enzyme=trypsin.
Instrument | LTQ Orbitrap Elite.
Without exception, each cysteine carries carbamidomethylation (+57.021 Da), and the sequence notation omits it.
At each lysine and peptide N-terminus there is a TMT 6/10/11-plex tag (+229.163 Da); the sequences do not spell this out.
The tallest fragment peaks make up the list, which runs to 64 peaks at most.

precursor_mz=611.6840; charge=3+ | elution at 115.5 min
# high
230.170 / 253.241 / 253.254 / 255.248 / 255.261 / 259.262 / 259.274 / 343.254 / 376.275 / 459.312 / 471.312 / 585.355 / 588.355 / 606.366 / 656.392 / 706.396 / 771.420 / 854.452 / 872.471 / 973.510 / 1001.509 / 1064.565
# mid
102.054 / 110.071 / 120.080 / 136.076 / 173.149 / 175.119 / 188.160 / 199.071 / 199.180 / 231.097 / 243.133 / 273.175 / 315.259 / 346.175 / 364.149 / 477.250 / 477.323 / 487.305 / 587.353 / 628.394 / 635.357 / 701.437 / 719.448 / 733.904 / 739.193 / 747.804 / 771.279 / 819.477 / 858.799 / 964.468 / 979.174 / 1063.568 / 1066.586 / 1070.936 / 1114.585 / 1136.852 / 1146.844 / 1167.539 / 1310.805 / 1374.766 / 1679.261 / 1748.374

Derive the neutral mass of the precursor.
Taking the proton mass 1.00728 off the m/z and then multiplying by 3 gives 1832.030 Da.

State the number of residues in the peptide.
The peptide is 12 residues long.

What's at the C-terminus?
K, lysine.

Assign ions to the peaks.
- 230.170: whole tag
- 1001.509: b7
- 771.420: b5
- 588.355: y3-H2O
- 585.355: b3
- 973.510: a7
- 854.452: b6-H2O
- 471.312: b2
- 376.275: y1
- 872.471: b6
- 343.254: b1
- 606.366: y3
- 656.392: b4
- 459.312: y2-H2O
- 477.323: y2
- 719.448: y4
- 315.259: a1
- 1114.585: b8
- 102.054: immonium E
- 701.437: y4-H2O
- 243.133: int. EI
- 231.097: int. TE
- 628.394: a4

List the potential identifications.
1. LQNADTEIIETK, probability 99%